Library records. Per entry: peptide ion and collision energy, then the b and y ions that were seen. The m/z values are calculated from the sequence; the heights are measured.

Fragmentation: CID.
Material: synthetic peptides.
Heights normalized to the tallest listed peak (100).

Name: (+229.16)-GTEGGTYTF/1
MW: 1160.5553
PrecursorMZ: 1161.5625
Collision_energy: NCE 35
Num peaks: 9
388.239 12 b2
517.282 42 b3
574.303 18 b4
631.325 23 b5
732.373 64 b6
774.330 5 y7
875.378 3 y8
895.436 100 b7
996.484 91 b8

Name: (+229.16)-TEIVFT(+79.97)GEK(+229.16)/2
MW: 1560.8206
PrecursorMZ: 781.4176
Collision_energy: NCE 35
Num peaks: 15
331.218 6 b1
376.276 36 y1
460.260 21 b2
505.318 5 y2
551.791 1 y7^2
562.340 100 y3
573.345 26 b3
616.312 2 y8^2
672.413 32 b4
743.354 15 y4
819.481 19 b5
890.422 7 y5
989.491 10 y6
1102.575 7 y7
1186.559 14 b8

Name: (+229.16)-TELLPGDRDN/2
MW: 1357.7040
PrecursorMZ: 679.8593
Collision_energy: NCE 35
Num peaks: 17
248.088 8 y2
331.218 13 b1
404.189 6 y3
450.233 2 y8^2
460.260 88 b2
514.754 3 y9^2
519.216 3 y4
556.319 6 b8^2
573.345 100 b3
576.237 3 y5
613.833 57 b9^2
673.290 5 y6
786.374 78 y7
840.503 1 b6
899.458 53 y8
1028.501 20 y9
1111.631 4 b8

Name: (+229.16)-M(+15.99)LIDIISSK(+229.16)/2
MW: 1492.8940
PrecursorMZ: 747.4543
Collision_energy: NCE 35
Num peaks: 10
550.340 40 y3
603.374 20 b3
663.424 40 y4
718.401 60 b4
776.508 100 y5
831.485 20 b5
891.535 40 y6
944.569 20 b6
1004.619 20 y7
1117.703 20 y8

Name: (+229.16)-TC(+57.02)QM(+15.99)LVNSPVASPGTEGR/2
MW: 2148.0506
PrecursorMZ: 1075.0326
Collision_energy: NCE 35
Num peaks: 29
331.218 5 b1
491.249 5 b2
519.252 3 y5
529.267 6 y11^2
586.289 6 y12^2
616.305 35 y6
619.307 8 b3
703.337 24 y7
766.343 3 b4
774.374 19 y8
873.442 6 y9
879.427 7 b5
909.927 4 y17^2
970.495 31 y10
978.495 17 b6
1057.527 100 y11
1092.538 6 b7
1171.570 28 y12
1179.570 22 b8
1270.639 13 y13
1375.691 11 b10
1383.723 5 y14
1446.728 12 b11
1530.758 7 y15
1533.760 14 b12
1658.817 2 y16
1687.834 3 b14
1818.847 3 y17
1917.925 7 b16

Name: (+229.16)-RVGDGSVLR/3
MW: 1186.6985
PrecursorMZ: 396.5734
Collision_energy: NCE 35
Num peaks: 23
175.119 17 y1
193.639 5 b1^2
237.655 1 y4^2
271.684 5 b3^2
288.203 12 y2
323.680 1 y6^2
329.198 100 b4^2
352.190 3 y7^2
357.708 8 b5^2
386.271 10 b1
401.224 7 b6^2
401.725 3 y8^2
450.759 30 b7^2
474.303 8 y4
485.340 4 b2
507.301 46 b8^2
531.325 52 y5
542.361 2 b3
646.352 2 y6
703.373 1 y7
801.442 1 b6
802.442 2 y8
900.510 4 b7

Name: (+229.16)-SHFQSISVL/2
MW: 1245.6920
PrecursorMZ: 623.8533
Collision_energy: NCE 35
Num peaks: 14
318.202 4 y3
365.198 22 b4^2
408.714 30 b5^2
454.261 7 b2
465.756 52 y8^2
508.772 100 b7^2
518.318 4 y5
558.306 41 b8^2
601.330 15 b3
729.388 15 b4
816.420 7 b5
929.504 26 b6
930.504 15 y8
1016.536 7 b7

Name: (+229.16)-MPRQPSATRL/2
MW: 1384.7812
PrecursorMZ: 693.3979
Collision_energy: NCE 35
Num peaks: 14
361.211 13 b1
460.288 1 y4
464.770 2 y8^2
499.276 1 b7^2
513.296 10 y9^2
549.800 2 b8^2
614.365 18 b3
627.851 100 b9^2
644.373 9 y6
742.423 4 b4
772.431 6 y7
997.545 1 b7
1025.585 4 y9
1098.593 3 b8

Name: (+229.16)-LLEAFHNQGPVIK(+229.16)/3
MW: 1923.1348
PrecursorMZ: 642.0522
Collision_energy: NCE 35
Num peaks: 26
343.254 7 b1
376.276 32 y1
456.338 7 b2
470.776 35 b6^2
489.360 28 y2
492.806 4 y7^2
527.798 59 b7^2
561.335 18 y8^2
585.381 12 b3
588.428 5 y3
591.827 100 b8^2
620.338 68 b9^2
656.418 7 b4
668.864 3 b10^2
670.388 10 y10^2
685.481 68 y4
718.398 16 b11^2
734.909 2 y11^2
742.502 78 y5
774.940 18 b12^2
791.451 5 y12^2
803.486 33 b5
870.561 15 y6
940.545 13 b6
984.604 12 y7
1054.588 3 b7

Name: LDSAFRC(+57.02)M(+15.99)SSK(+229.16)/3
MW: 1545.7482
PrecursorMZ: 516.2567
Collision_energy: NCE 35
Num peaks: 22
229.118 11 b2
316.150 3 b3
345.682 1 b6^2
349.191 2 y4^2
376.276 10 y1
387.187 5 b4
425.697 2 b7^2
429.207 10 y5^2
463.308 10 y2
499.215 11 b8^2
507.257 31 y6^2
534.256 3 b5
542.731 2 b9^2
550.340 8 y3
580.791 57 y7^2
586.247 2 b10^2
616.310 20 y8^2
659.826 100 y9^2
690.357 3 b6
697.375 1 y4
717.339 19 y10^2
857.406 2 y5